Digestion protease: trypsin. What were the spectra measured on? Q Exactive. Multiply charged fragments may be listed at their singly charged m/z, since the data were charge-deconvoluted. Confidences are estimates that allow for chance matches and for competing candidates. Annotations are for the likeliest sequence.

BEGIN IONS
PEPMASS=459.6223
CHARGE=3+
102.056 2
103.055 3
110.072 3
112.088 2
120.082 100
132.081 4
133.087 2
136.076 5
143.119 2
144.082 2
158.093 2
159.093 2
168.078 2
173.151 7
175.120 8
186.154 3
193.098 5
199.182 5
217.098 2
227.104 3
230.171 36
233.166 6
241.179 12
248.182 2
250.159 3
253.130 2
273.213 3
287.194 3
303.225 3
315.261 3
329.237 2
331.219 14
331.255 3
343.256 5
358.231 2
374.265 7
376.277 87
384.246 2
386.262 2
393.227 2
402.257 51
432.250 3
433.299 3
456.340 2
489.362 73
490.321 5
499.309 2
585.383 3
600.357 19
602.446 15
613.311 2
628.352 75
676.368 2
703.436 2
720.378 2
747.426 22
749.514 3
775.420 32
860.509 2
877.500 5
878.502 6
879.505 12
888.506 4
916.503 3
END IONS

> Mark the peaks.
102.056 [E immonium], 120.082 [F immonium], 227.104 [internal-PE], 230.171 [cleaved tag], 303.225 [a(1)], 331.219 [b(1)], 374.265 [a(2)], 376.277 [y(1)], 384.246 [b(2)-H2O], 402.257 [b(2)], 489.362 [y(2)], 499.309 [b(3)], 600.357 [a(4)], 602.446 [y(3)], 628.352 [b(4)], 747.426 [a(5)], 749.514 [y(4)], 775.420 [b(5)], 860.509 [a(6)], 888.506 [b(6)]

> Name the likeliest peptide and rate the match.
(tmt)-TAPEFLIK(tmt)
Estimated confidence: 0.99

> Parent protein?
Transcription termination/antitermination protein NusA (nusA, Q0K9B8), residues 202 to 209.